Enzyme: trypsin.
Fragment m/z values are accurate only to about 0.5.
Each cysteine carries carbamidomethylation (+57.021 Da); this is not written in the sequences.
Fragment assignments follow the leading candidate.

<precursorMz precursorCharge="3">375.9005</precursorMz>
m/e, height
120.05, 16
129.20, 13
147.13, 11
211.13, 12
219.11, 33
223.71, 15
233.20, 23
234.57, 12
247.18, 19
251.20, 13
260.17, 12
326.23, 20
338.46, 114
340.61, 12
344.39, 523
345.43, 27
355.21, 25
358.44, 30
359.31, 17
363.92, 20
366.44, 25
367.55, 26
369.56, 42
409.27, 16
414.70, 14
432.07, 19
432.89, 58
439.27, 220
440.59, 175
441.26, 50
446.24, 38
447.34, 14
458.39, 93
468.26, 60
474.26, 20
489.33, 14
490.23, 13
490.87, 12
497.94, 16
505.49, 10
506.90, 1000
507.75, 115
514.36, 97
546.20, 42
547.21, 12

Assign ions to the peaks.
446.24 is y4, 344.39 is y6++, 458.39 is y8++, 506.90 is y9++, 338.46 is y9+++, 439.27 is b4, 447.34 is y4 isotope

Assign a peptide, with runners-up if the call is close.
1) IPLDLKPTTK (0.99)